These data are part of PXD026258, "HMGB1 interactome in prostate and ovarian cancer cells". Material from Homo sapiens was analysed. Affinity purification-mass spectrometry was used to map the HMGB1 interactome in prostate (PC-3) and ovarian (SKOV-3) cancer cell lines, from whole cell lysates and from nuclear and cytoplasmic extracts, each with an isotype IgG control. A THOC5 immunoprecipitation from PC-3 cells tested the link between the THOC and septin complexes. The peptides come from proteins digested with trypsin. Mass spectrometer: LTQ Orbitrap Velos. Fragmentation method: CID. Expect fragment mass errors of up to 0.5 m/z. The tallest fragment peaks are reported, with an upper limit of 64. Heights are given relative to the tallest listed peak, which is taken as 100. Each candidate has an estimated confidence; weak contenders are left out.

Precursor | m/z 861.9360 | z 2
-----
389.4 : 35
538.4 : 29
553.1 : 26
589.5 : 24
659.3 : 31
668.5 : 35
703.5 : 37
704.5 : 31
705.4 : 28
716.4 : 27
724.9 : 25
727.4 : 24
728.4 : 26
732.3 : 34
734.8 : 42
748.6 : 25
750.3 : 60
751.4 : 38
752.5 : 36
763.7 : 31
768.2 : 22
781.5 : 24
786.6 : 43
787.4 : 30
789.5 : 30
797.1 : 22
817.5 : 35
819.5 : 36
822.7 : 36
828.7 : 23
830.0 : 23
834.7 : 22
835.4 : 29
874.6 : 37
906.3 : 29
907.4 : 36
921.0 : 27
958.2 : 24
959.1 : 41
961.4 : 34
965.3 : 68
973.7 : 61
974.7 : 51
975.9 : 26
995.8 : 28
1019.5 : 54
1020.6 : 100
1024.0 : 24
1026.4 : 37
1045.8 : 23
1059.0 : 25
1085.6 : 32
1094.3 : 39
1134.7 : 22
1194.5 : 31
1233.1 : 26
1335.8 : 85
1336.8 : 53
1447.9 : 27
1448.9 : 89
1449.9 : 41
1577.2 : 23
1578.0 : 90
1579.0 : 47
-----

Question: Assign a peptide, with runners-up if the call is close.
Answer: APVDFGYVGIDSILEQ - 98%

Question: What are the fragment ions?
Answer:
mz,ion
389.4,y3+
589.5,y5+
732.3,b7-H2O+
750.3,b7+
751.4,b7+ 13C
817.5,y7+
874.6,y8+
906.3,b9+
973.7,y9+
1019.5,b10+
1134.7,b11+
1447.9,b14+

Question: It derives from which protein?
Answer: Septin-9 (SEPTIN9, Q9UHD8), residues 272 to 287.

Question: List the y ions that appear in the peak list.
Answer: y3, y5, y7, y8 and y9.